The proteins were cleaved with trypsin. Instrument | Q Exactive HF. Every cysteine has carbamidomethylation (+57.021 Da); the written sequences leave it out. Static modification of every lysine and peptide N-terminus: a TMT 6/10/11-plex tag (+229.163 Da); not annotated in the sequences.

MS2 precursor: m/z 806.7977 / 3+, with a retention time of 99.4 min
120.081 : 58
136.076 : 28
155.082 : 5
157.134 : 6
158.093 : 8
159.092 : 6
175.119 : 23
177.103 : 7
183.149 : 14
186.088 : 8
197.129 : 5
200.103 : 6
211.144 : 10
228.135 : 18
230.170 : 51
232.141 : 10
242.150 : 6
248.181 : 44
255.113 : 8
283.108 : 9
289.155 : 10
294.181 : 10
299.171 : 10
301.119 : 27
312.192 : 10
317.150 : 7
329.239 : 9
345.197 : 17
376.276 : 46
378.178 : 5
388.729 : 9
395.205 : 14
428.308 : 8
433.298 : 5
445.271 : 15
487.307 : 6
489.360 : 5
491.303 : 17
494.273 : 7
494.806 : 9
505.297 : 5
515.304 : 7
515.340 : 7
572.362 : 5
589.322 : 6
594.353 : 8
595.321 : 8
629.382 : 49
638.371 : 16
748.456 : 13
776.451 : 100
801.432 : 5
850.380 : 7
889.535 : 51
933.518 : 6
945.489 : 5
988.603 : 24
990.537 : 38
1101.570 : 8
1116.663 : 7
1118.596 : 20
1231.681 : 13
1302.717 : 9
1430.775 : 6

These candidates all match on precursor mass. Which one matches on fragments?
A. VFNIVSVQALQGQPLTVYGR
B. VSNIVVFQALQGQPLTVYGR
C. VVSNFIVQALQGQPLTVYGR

The answer is VVSNFIVQALQGQPLTVYGR, option C.

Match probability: 99%
Fragment annotation: F immonium at 120.081, Y immonium at 136.076, y1-NH3 at 158.093, y1 at 175.119, internal PL-CO at 183.149, internal QG at 186.088, internal QA at 200.103, internal PL at 211.144, internal VQ at 228.135, whole tag at 230.170, y2 at 232.141, internal LQ at 242.150, internal PLT-H2O at 294.181, internal VQA at 299.171, internal PLT at 312.192, b1 at 329.239, y3-NH3 at 378.178, y3 at 395.205, b2 at 428.308, y4 at 494.273, b3 at 515.340, y5 at 595.321, b4 at 629.382, a5 at 748.456, b5 at 776.451, b6 at 889.535, y8 at 933.518, b7 at 988.603, y9 at 990.537, y10-NH3 at 1101.570, b8 at 1116.663, y10 at 1118.596, y11 at 1231.681, y12 at 1302.717, y13 at 1430.775